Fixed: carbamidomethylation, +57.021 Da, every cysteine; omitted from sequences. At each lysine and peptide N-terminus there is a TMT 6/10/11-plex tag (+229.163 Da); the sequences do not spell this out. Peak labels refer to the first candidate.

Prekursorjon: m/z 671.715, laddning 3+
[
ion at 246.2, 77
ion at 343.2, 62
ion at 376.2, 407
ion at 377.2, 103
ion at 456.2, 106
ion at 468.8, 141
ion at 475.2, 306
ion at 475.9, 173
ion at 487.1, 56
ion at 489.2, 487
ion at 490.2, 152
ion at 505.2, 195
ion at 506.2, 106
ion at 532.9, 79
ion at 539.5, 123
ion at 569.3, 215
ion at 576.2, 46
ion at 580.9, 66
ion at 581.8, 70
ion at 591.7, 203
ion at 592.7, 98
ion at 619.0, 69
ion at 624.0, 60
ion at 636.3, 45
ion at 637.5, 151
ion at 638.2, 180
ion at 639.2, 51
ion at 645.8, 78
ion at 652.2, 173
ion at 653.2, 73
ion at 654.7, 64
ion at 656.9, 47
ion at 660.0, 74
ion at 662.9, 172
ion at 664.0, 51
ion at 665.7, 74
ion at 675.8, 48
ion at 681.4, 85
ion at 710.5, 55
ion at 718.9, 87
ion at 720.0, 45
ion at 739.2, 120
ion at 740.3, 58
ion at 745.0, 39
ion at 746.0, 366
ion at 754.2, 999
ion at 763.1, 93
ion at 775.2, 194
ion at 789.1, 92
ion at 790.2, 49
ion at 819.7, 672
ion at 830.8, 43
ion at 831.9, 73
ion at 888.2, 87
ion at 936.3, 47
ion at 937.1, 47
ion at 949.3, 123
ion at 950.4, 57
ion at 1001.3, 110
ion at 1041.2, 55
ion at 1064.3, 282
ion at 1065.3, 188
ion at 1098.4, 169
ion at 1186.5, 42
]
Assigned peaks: y1 +K = 376.2, y2 +I = 489.2, y3 +Y = 652.2, y4 +S = 739.2, y6 +PL = 949.3, y6++ = 475.2, y7++ +Q = 539.5, b5 = 789.1, b6 +F = 936.3, b6++ = 468.8, b7 +Q = 1064.3, b9++ +PL = 638.2, b10++ +S = 681.4, b11++ +Y = 763.1, b12++ +I = 819.7, b11-H2O++ = 754.2, parent-H2O+++ = 665.7, y1 isotope = 377.2, y2 isotope = 490.2, y3 isotope = 653.2, y4 isotope = 740.3, b5 isotope = 790.2, y6 isotope = 950.4, b7 isotope = 1065.3
Ranking:
- TTEDLFQPLSYIK (confidence 99%)
Modifications: only the fixed ones
Formula: C88[13C]8H151N17[15N]2O27
Theoretical neutral mass: 2012.1236 Da
Matched intensity: 57%
Order not fixed by the main ion series: T1-L5, P8-L9

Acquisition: This one is from Mus musculus. Cleaved with trypsin. How were the ions fragmented? By CID. MS2 resolution: low (0.5 m/z tolerance).